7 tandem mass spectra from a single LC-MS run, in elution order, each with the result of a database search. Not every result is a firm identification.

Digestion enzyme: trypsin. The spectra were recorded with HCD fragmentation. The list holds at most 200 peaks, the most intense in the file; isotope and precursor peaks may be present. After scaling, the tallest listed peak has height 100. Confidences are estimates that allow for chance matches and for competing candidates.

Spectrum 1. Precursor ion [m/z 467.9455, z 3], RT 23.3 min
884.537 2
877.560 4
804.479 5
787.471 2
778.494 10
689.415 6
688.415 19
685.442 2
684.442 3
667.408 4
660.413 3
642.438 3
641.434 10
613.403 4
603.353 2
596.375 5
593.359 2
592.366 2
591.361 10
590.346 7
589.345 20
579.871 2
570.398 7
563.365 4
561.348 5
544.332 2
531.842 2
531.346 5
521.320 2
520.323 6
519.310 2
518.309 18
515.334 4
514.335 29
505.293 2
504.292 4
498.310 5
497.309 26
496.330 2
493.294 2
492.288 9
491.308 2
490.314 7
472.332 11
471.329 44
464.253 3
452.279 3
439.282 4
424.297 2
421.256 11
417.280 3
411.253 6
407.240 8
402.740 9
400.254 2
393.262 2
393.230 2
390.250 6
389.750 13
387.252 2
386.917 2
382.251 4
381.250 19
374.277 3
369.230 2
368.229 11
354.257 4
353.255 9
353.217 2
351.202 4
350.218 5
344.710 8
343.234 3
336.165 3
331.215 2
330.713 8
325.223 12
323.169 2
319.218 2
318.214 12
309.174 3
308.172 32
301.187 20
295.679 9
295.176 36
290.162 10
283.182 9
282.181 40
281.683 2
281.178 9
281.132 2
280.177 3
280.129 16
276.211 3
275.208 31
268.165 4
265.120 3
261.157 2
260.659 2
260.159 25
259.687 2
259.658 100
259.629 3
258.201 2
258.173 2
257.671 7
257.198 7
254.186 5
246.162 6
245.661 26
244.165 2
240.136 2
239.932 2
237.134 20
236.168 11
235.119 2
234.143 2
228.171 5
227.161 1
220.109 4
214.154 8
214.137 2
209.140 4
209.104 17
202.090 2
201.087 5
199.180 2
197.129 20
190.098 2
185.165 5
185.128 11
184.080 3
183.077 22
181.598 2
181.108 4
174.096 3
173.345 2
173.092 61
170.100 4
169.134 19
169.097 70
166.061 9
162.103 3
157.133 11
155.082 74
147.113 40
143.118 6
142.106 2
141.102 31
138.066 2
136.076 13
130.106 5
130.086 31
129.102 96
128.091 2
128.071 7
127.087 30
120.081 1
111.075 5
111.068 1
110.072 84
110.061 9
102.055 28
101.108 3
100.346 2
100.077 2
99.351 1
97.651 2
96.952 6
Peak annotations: none
Best hit: unassigned

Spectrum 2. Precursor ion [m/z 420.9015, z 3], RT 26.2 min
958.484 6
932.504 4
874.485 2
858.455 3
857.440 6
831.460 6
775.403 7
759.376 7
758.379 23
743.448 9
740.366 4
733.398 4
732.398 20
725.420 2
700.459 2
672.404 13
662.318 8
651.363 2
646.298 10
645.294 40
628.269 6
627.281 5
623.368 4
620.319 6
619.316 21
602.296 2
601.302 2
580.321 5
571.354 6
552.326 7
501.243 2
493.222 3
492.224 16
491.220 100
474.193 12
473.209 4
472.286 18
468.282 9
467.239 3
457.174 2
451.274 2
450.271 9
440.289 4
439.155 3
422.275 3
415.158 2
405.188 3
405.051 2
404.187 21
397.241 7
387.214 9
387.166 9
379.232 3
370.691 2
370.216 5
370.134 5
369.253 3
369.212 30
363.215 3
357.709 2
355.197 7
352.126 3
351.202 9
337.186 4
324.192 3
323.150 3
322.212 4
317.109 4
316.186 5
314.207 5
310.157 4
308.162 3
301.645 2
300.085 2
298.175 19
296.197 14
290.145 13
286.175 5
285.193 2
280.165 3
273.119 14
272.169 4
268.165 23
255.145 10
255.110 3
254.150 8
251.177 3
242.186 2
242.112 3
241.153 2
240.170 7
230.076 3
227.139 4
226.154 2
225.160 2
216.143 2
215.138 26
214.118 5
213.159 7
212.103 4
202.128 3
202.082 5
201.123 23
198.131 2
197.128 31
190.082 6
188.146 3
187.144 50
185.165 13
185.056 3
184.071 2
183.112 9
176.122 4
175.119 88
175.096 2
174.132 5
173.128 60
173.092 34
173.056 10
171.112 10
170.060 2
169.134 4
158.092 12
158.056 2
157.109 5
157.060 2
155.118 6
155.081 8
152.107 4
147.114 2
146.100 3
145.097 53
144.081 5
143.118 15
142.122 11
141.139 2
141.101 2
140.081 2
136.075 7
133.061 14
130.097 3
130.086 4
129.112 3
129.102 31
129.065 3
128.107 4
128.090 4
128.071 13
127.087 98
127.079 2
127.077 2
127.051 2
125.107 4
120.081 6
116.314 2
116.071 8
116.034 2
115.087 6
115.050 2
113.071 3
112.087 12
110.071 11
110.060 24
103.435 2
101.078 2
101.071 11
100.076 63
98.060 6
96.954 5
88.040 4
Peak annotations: none
Best hit: no peptide assigned

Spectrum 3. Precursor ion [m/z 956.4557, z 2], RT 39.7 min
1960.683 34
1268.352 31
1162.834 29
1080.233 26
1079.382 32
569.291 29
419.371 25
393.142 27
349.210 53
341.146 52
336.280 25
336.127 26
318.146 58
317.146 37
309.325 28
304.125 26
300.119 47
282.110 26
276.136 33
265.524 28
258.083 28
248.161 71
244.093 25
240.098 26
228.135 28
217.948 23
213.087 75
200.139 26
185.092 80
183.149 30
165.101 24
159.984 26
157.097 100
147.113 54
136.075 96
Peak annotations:
m/z 147.113: y_1 +K
m/z 248.161: y_2 +T
m/z 349.210: y_3 +T
m/z 569.291: y_5 +GY
m/z 185.092: b_2 +SP
m/z 300.119: b_3 +D
m/z 282.110: b_3-H2O
m/z 157.097: a_2
m/z 200.139: int(NL-CO)
m/z 213.087: int(PD)
m/z 228.135: int(NL)
m/z 244.093: int(DQ)
m/z 276.136: int(FQ)
m/z 341.146: int(PDQ)
m/z 393.142: int(GDGY)
m/z 136.075: immonium Y
Best hit: SPDQQNLIFQGDGYTTK
Conf.: likely, 65%

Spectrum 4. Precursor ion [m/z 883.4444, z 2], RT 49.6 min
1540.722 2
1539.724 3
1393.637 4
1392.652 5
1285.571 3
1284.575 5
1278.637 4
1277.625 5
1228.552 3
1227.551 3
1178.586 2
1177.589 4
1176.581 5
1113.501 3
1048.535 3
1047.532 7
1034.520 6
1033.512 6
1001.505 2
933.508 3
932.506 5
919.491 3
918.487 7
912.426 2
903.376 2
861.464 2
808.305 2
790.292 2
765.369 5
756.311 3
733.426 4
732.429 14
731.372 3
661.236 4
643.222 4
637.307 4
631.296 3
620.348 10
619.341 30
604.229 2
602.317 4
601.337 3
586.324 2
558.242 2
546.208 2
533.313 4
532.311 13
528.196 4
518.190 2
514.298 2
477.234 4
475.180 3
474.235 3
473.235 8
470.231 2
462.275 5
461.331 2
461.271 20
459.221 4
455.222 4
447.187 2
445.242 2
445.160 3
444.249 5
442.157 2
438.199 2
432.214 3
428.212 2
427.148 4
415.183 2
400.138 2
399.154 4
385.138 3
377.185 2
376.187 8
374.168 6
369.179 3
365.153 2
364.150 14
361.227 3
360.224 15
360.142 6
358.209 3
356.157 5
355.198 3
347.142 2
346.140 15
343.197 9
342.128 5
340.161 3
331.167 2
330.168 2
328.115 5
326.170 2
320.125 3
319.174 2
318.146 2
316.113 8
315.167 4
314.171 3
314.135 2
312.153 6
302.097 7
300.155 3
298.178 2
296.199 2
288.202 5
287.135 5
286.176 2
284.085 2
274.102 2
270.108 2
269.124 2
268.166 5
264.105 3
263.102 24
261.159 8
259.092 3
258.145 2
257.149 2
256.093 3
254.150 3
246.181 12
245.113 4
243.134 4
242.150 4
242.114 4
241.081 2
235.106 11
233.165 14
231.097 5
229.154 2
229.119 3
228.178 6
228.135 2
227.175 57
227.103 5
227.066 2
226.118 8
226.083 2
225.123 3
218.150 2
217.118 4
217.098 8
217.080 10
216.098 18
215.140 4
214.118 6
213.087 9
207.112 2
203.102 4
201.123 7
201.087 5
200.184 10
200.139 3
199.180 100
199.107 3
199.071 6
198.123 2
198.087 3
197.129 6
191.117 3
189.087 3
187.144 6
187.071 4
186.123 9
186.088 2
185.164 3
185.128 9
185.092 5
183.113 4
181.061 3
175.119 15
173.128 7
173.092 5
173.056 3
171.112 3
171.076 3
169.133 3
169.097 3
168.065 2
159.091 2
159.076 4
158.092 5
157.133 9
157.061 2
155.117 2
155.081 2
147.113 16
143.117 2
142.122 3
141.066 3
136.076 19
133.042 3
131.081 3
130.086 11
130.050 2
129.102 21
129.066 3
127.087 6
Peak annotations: none
Best hit: not identified

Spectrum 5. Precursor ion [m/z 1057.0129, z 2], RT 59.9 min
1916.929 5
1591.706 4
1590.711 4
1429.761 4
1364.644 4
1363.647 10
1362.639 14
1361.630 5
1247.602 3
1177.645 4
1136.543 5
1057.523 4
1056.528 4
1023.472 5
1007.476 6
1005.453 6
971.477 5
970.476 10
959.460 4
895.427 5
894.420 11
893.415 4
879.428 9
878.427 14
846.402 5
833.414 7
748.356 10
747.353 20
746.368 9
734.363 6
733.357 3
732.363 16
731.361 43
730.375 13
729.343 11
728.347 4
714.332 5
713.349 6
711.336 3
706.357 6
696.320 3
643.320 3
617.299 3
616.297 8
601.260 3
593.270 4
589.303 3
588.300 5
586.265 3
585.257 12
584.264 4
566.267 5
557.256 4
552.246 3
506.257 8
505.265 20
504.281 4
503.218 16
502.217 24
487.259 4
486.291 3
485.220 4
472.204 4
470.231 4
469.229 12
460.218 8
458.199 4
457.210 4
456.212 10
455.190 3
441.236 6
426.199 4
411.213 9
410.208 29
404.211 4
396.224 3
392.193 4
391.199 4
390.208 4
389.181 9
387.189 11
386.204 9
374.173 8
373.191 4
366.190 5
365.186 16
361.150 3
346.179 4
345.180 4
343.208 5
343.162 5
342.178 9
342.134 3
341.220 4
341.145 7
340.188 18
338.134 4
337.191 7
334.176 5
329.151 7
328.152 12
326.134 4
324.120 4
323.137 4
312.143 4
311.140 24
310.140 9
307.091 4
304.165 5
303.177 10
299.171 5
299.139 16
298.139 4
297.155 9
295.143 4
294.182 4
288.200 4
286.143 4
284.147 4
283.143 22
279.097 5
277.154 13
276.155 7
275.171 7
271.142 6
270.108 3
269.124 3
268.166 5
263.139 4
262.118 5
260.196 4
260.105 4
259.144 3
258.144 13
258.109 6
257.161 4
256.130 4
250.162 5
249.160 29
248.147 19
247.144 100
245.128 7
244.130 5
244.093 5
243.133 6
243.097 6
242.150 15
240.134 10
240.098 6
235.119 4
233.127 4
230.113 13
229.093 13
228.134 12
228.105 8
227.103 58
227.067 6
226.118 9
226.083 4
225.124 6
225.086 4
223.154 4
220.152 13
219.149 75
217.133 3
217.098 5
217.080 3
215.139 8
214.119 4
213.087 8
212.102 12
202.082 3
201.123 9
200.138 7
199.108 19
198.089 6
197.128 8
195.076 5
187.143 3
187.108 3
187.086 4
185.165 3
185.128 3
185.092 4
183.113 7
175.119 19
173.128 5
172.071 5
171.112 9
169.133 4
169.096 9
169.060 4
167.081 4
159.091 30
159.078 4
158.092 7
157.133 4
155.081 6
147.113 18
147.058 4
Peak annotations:
m/z 147.113: y_1 +K
m/z 276.155: y_2 +E
m/z 404.211: y_3 +Q
m/z 505.265: y_4 +T
m/z 747.353: y_6 +P[Oxidation]E
m/z 894.420: y_7 +F
m/z 1023.472: y_8 +E
m/z 1136.543: y_9 +I
m/z 1362.639: y_11 +PE
m/z 1007.476: y_17 2+
m/z 247.144: b_2 +VF
m/z 410.208: b_3 +Y
m/z 258.144: y_2-H2O
m/z 386.204: y_3-H2O
m/z 387.189: y_3-NH3
m/z 616.297: y_5-H2O
m/z 729.343: y_6-H2O
m/z 1005.453: y_8-H2O
m/z 392.193: b_3-H2O
m/z 959.460: b_9-H2O
m/z 219.149: a_2
m/z 228.134: int(LGG)
m/z 229.093: int(GGN)
m/z 269.124: int(GNP)
m/z 323.137: int(NPE-H2O)
m/z 334.176: int(YLG)
m/z 340.188: int(PEI)
m/z 341.145: int(NPE)
m/z 342.178: int(LGGN)
m/z 391.199: int(YLGG)
m/z 469.229: int(PEIE)
m/z 472.204: int(P[Oxidation]ETQ)
m/z 220.152: a_2 13C
m/z 248.147: b_2 13C
m/z 259.144: y_2-H2O 13C
m/z 411.213: b_3 13C
m/z 470.231: int(PEIE) 13C
m/z 617.299: y_5-H2O 13C
m/z 748.356: y_6 13C
m/z 895.427: y_7 13C
m/z 1363.647: y_11 13C
m/z 1364.644: y_11 13C2
Best hit: VFYLGGNPEIEFP[Oxidation]ETQEK
Conf.: long shot, 25%
Not ruled out: VFYLGGNP[Oxidation]EIEFPETQEK [long shot, 5%]

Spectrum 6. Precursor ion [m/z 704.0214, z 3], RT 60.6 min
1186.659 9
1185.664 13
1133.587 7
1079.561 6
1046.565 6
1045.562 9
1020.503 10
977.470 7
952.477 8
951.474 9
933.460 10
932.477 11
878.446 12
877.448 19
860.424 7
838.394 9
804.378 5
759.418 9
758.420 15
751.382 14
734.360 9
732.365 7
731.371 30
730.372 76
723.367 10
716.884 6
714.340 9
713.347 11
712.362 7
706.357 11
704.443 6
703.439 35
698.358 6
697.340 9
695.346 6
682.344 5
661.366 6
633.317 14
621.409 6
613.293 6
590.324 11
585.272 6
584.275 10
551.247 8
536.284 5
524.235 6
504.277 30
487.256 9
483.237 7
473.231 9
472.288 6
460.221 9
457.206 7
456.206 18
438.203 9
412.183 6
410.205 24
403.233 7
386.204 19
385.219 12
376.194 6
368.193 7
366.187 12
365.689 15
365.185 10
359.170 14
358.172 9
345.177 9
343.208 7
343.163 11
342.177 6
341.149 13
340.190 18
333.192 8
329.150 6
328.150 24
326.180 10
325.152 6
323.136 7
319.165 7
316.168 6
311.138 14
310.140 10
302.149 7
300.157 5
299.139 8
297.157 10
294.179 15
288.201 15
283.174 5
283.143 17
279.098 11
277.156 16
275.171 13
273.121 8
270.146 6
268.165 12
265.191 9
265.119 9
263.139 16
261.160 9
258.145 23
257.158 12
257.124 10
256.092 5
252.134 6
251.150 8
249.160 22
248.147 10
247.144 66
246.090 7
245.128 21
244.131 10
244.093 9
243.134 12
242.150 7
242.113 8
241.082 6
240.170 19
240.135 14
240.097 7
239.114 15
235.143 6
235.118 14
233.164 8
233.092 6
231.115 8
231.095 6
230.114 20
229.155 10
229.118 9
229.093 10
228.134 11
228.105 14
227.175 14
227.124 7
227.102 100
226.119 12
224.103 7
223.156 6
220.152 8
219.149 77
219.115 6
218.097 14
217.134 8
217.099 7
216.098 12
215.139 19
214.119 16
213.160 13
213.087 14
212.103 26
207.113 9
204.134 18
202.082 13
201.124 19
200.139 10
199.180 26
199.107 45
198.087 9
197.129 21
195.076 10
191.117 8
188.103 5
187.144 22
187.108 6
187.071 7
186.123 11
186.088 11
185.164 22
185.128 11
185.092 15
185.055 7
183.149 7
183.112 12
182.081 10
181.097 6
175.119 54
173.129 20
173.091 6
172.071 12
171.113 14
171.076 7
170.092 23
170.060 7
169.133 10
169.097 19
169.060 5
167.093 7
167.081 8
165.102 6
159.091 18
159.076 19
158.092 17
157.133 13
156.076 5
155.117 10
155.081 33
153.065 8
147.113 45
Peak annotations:
m/z 147.113: y_1 +K
m/z 275.171: y_2 +Q
m/z 403.233: y_3 +Q
m/z 504.277: y_4 +T
m/z 633.317: y_5 +E
m/z 730.372: y_6 +P
m/z 365.689: y_6 2+
m/z 877.448: y_7 +F
m/z 1020.503: y_8 +E[Methyl]
m/z 1133.587: y_9 +I
m/z 247.144: b_2 +VF
m/z 410.205: b_3 +Y
m/z 751.382: b_7
m/z 977.470: b_9 +PE
m/z 258.145: y_2-NH3
m/z 385.219: y_3-H2O
m/z 386.204: y_3-NH3
m/z 487.256: y_4-NH3
m/z 244.131: y_4-NH3 2+
m/z 712.362: y_6-H2O
m/z 713.347: y_6-NH3
m/z 860.424: y_7-NH3
m/z 734.360: b_7-NH3
m/z 219.149: a_2
m/z 228.134: int(LGG)
m/z 229.093: int(GGN)
m/z 310.140: int(PET-H2O)
m/z 328.150: int(PET)
m/z 342.177: int(LGGN)
m/z 358.172: int(TQQ)
m/z 456.206: int(PETQ)
m/z 220.152: a_2 13C
m/z 248.147: b_2 13C
m/z 329.150: int(PET) 13C
m/z 457.206: int(PETQ) 13C
m/z 731.371: y_6 13C
m/z 878.446: y_7 13C
Best hit: VFYLGGNPEIE[Methyl]FPETQQK
Conf.: very likely, 85%

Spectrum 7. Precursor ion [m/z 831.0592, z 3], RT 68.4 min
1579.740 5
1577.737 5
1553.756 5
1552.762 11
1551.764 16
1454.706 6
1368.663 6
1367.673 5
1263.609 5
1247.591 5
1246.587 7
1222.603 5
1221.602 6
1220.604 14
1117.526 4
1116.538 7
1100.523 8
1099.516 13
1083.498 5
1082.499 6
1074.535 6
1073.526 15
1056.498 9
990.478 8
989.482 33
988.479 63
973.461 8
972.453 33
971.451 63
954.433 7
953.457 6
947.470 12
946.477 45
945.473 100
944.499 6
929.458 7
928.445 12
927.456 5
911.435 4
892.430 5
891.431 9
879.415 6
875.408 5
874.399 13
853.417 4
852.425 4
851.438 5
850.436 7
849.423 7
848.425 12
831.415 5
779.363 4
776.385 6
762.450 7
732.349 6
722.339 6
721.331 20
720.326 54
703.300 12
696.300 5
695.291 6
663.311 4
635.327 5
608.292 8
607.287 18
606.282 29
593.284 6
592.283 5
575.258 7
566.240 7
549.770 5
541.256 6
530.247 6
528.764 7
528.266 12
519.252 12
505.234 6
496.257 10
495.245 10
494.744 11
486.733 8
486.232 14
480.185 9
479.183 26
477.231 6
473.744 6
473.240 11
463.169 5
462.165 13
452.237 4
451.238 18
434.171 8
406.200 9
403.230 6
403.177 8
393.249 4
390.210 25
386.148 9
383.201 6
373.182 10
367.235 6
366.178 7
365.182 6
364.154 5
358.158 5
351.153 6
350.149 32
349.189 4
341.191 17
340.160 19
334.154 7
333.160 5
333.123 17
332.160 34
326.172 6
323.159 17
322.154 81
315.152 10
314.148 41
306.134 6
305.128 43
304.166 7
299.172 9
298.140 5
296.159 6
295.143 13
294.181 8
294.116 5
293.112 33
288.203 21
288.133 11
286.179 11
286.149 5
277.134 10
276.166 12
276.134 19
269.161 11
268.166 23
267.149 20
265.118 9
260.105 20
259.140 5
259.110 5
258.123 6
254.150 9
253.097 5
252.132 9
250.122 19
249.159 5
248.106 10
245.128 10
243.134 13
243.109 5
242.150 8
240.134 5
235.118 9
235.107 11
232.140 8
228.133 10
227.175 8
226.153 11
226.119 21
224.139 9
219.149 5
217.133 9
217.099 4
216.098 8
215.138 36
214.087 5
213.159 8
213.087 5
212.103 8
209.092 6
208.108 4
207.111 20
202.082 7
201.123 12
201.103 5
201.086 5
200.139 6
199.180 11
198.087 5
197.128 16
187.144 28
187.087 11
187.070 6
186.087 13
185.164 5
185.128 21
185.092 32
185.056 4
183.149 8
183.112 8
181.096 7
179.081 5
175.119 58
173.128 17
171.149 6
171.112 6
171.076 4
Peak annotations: none
Best hit: no reliable match